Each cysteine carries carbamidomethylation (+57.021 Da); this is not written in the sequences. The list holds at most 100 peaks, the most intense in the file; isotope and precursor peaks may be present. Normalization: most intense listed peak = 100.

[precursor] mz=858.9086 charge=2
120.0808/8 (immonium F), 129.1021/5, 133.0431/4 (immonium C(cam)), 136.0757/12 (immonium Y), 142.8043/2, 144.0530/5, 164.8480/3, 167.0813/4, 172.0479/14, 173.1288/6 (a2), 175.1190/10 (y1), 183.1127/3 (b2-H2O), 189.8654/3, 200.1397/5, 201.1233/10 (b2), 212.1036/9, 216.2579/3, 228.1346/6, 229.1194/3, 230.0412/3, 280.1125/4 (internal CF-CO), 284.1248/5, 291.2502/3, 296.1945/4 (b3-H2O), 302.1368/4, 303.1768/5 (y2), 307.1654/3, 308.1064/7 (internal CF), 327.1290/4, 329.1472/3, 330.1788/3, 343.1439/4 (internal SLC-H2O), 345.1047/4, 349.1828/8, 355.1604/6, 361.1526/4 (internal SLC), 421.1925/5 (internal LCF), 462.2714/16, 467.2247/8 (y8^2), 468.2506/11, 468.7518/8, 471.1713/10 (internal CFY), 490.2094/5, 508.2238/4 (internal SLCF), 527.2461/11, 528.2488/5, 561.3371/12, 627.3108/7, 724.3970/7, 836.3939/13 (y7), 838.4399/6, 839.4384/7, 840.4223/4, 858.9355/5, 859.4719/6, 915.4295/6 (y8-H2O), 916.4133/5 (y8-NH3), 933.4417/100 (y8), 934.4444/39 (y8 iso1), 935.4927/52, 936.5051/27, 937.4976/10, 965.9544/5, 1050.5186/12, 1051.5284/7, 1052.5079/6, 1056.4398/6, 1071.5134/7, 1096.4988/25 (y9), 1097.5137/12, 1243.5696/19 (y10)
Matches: {"LSLCFYPPGYSEQR": "99%"}
Mods: only the fixed ones
Calculated mass: 1715.7977 Da
Share of listed intensity explained: 47%
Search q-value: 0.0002
Source protein: Guanine nucleotide-binding protein-like 1 (Gnl1, P36916)
Species: Mus musculus

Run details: This sample is of Mus musculus origin. Conditions of this sample: material: brain tryptic digest; dose: 100 ng peptide injected. enzyme=trypsin. Measured on Q Exactive (HCD).